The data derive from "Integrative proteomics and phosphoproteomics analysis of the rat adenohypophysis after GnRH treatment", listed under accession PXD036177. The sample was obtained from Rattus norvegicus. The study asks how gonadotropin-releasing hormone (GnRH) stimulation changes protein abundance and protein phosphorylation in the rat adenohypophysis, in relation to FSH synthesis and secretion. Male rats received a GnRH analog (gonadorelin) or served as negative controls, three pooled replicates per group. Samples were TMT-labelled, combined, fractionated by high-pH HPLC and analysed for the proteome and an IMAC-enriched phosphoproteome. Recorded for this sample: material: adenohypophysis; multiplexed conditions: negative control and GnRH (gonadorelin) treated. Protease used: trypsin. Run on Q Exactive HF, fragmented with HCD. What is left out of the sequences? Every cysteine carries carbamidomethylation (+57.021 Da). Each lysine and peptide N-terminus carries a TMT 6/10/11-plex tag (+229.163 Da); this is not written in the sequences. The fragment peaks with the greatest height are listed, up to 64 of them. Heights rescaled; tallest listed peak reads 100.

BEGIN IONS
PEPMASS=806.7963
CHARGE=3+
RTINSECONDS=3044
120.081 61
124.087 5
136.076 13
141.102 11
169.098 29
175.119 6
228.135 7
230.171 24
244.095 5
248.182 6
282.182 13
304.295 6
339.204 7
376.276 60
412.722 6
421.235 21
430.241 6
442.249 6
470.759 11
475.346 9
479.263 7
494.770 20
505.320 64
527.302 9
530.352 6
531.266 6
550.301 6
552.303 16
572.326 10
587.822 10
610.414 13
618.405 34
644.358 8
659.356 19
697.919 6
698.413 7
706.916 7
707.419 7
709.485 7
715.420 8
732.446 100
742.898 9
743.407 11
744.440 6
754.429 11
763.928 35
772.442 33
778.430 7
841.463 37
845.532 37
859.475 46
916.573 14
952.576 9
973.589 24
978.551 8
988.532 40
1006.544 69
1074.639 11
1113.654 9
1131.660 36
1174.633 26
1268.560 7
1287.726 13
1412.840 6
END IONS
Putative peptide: DINSISFPALGTGAINLEK
How sure: 0.99
Modifications: only the fixed ones | Formula: C103[13C]8H182N24[15N]2O33 | Monoisotopic mass: 2417.3572 Da | Precursor error: +4.1 ppm | Intensity explained: 75% | Bond coverage: 15 of 18 | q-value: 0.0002 | Source protein: Poly (ADP-ribose) polymerase family, member 9 (Parp9, A0A8I6AD67) | Organism: Rattus norvegicus | Measured neutral mass: 2417.367 Da | Order not shown by the fragments: D1-N3, P8-A9
Labelled peaks:
y1+ 376.28
y2+ 505.32
y3+ 618.41
y4+ 732.45
y5+ 845.53
y6+ 916.57
y7+ 973.59
y8+ 1074.64
y9+ 1131.66
y12+ 1412.84
y12++ 706.92
b3+ 572.33
b4+ 659.36
b5+ 772.44
b6+ 859.48
b7+ 1006.54
b9+ 1174.63
b10+ 1287.73
y4-NH3+ 715.42
y9-H2O+ 1113.65
y12-H2O++ 697.92
y12-NH3++ 698.41
b5-H2O+ 754.43
b6-H2O+ 841.46
b7-H2O+ 988.53
a7+ 978.55
internal PA-CO 141.10
internal PA 169.10
internal IN 228.14
internal PAL 282.18
internal PALG 339.20
imm. F 120.08
tag ion 230.17
y12++ M+1 707.42